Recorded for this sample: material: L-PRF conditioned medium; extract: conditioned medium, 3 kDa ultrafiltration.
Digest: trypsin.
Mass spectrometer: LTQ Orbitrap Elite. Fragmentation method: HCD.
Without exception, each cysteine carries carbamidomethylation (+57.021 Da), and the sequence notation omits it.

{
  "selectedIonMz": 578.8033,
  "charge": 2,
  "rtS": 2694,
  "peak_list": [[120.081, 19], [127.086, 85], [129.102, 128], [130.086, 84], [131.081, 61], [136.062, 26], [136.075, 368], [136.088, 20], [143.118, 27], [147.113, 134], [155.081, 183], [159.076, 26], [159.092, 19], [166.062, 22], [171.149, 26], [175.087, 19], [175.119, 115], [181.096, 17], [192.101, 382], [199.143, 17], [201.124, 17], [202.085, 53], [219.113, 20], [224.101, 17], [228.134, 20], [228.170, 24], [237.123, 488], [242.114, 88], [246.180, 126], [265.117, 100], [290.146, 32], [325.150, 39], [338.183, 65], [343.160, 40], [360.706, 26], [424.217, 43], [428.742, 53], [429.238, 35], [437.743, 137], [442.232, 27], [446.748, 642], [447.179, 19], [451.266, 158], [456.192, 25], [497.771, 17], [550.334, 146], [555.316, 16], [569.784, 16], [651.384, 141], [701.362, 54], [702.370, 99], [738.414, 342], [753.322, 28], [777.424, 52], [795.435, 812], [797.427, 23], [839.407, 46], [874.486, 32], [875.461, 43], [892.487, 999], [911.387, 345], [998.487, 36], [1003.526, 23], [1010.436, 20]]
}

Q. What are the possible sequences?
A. YTPGSTVLYR, 0.99

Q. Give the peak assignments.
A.
ion	m/z
y1	175.119
y2	338.183
y3	451.266
y4	550.334
y5	651.384
y6	738.414
y7	795.435
y8	892.487
y8^2	446.748
b2	265.117
y6-H2O^2	360.706
y7-H2O	777.424
y8-H2O	874.486
y8-NH3	875.461
y8-H2O^2	437.743
a2	237.123
int. PG-CO	127.086
int. PG	155.081
int. TV	201.124
int. PGS-H2O	224.101
int. PGS	242.114
int. TPGS	343.160
int. PGSTV	442.232
int. PGSTVL	555.316
Y immonium	136.075

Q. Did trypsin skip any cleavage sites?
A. None.

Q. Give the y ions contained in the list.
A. y1, y2, y3, y4, y5, y6, y7 and y8.

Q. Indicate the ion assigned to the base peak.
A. m/z 892.487 = y8; the last 8 residues (PGSTVLYR), charge 1+.